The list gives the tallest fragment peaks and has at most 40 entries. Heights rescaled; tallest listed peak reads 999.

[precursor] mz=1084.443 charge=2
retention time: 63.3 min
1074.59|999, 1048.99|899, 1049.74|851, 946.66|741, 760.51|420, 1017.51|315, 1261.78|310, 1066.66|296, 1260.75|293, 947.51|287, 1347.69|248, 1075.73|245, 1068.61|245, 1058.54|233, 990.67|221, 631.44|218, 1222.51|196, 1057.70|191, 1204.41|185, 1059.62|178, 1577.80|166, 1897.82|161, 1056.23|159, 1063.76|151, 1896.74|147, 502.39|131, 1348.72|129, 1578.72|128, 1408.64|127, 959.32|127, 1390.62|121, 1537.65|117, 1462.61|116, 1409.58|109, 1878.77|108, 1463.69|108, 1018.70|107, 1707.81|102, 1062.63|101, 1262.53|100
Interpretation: TSSWEDDSWGAWEETEPR (99%)
Modified residues: none | Elemental formula: C94H126N24O36 | Monoisotopic mass: 2166.8767 Da | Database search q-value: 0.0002 | Source protein: Rab3 GTPase-activating protein non-catalytic subunit (Rab3gap2, Q8BMG7) | Residues: 40-57 | Precursor neutral mass: 2166.871 Da
Peak assignments:
1074.59,y9
946.66,y7
760.51,y6
1017.51,y8
1260.75,y10
947.51,y7 13C
1347.69,y11
990.67,y16++
631.44,y5
1222.51,b11
1057.70,y9-NH3
1204.41,b11-H2O
1577.80,y13
1897.82,b16 13C
1896.74,b16
502.39,y4
1348.72,y11 13C
1578.72,y13 13C
1408.64,b12
1390.62,b12-H2O
1537.65,b13
1462.61,y12
1409.58,b12 13C
1878.77,b16-H2O
1463.69,y12 13C
1018.70,y8 13C

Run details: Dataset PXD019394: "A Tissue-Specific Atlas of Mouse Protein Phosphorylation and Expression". The biological source of the sample is Mus musculus. Recorded for this sample: run type: fraction series; material: brain; extract: whole proteome, in-gel tryptic digest; fraction: 3. Digestion enzyme: trypsin. Spectra were acquired by CID fragmentation; the instrument was LTQ Orbitrap. Fragments were measured at unit resolution, so match them within 0.5 m/z.